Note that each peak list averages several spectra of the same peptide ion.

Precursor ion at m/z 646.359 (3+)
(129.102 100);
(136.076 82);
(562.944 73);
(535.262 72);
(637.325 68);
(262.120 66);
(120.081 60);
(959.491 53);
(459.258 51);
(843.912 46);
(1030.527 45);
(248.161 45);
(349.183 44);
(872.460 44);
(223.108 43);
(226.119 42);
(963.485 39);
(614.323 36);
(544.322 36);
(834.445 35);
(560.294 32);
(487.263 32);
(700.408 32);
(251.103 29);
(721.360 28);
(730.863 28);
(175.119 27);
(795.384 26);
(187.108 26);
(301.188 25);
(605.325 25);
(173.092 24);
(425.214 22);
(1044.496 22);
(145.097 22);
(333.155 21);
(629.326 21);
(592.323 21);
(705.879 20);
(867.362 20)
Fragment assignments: 175.119 y1, 487.263 y4, 705.879 y12++, 173.092 b2, 226.119 b3-H2O, 145.097 a2
Proposed peptide: ATAVAIHGKLVELM(+15.99)PQSR
Certainty: 60%

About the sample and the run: The origin of the sample is Escherichia coli. Fragmentation technique: HCD.